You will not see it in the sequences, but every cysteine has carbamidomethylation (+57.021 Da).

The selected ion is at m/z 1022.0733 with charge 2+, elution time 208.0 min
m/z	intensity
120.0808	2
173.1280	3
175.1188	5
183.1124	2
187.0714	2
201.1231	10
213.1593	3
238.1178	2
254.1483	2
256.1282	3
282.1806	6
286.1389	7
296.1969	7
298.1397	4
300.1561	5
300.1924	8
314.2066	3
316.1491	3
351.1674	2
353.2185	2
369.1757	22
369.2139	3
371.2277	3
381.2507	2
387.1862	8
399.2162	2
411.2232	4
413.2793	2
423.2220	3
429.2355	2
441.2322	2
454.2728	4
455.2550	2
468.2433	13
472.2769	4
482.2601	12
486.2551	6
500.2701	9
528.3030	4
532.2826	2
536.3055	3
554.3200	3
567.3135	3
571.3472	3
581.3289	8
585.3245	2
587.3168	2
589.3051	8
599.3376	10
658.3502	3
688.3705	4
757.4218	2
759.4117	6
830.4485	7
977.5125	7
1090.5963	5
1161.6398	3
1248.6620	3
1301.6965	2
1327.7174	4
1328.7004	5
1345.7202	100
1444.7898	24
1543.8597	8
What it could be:
1) ADLSLVVPSALFAAVGTAGQR (confidence 99%)
Modifications: none; Cleavages seen: 16 of 20; Source protein: Alpha-aminoadipic semialdehyde dehydrogenase (ALDH7A1, P49419); Neutral mass: 2042.132 Da; Order not fixed by the main ion series: A1-D2, T17-Q20
Assigned peaks:
imm F	120.08
int(LS-CO)	173.13
y1	175.12
int(LS-H2O)	183.11
b2	187.07
int(LS)	201.12
int(LV)	213.16
int(PSA-H2O)	238.12
int(PSA)	256.13
int(SLV-H2O)	282.18
int(VVP)	296.20
int(DLS-H2O)	298.14
b3	300.16
int(SLV)	300.19
int(LSL)	314.21
int(DLS)	316.15
b4-H2O	369.18
int(PSAL)	369.21
b4	387.19
int(DLSL)	429.24
a5	472.28
b5-H2O	482.26
b5	500.27
y5	532.28
a6	571.35
y12^2	581.33
int(PSALFA)	587.32
y6	589.31
b6	599.34
y7	688.37
y8	759.41
y9	830.45
y10	977.51
y11	1090.60
y12	1161.64
y13	1248.66
y14-H2O	1327.72
y14-NH3	1328.70
y14	1345.72
y15	1444.79
y16	1543.86

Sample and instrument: Species sampled: Homo sapiens. Conditions of this sample: material: breast tumour tissue (FFPE) spiked with super-SILAC mix. These are HCD spectra.